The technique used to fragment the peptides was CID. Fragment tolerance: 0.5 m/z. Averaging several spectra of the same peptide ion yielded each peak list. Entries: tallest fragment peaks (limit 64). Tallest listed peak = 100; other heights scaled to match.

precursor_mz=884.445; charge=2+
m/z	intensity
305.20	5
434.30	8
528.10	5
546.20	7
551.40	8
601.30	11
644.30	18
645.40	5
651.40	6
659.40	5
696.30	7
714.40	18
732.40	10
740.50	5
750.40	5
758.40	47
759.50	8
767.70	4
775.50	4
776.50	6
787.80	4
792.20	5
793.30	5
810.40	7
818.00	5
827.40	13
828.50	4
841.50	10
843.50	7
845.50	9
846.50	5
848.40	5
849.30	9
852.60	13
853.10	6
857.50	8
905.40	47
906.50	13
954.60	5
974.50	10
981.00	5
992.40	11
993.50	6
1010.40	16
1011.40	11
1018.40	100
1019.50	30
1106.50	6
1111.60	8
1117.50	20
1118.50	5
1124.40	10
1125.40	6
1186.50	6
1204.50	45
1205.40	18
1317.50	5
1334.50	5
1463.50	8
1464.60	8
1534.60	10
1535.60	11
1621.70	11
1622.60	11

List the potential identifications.
DTFSLSVLM(+15.99)NPIEASK
How sure: high, 99%

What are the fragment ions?
y3 at 305.20; y4 at 434.30; b5-H2O at 546.20; y6 at 644.30; y6 M+1 at 645.40; y12²⁺ at 659.40; b7-H2O at 732.40; b7 at 750.40; y7 at 758.40; y7 M+1 at 759.50; y14²⁺ at 776.50; y15²⁺ at 827.40; b8-H2O at 845.50; b8-H2O M+1 at 846.50; y8 at 905.40; y8 M+1 at 906.50; b9-H2O at 992.40; b9-H2O M+1 at 993.50; b9 at 1010.40; b9 M+1 at 1011.40; y9 at 1018.40; y9 M+1 at 1019.50; b10-H2O at 1106.50; y10 at 1117.50; y10 M+1 at 1118.50; b10 at 1124.40; b10 M+1 at 1125.40; y11-H2O at 1186.50; y11 at 1204.50; y11 M+1 at 1205.40; b12 at 1334.50; b13 at 1463.50; b13 M+1 at 1464.60; b14 at 1534.60; b14 M+1 at 1535.60; b15 at 1621.70; b15 M+1 at 1622.60

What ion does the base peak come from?
m/z 1018.40 is labelled y9, which refers to the last 9 residues (LMNPIEASK), charge 1+.

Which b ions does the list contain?
b7, b9, b10, b12, b13, b14 and b15.